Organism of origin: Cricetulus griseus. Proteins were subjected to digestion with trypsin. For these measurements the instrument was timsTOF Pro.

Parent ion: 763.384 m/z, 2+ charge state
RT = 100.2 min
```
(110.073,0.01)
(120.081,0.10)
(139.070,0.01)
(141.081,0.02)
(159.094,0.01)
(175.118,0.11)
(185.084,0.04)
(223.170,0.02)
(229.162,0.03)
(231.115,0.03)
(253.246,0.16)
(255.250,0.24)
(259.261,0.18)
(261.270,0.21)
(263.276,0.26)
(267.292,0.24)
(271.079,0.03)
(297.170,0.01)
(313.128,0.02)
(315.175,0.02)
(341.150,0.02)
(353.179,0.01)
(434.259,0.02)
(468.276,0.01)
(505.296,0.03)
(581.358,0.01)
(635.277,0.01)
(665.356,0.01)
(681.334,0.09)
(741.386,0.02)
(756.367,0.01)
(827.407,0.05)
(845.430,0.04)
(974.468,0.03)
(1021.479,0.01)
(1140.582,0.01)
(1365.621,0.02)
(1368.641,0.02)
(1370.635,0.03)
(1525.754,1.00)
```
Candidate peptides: {"[TMTpro]-EAPQDFFPDR": 0.90}
Molecular formula: C63[13C]7H101N15[15N]2O21
Explained intensity: 45%
Bond coverage: 4 of 9
Measured neutral mass: 1524.753 Da
Interpreted peaks: 175.118 y1 | 681.334 y5 | 1021.479 y8 | 434.259 b1 | 505.296 b2 | 845.430 b5 | 827.407 b5-H2O | 1525.754 precursor | 120.081 immonium F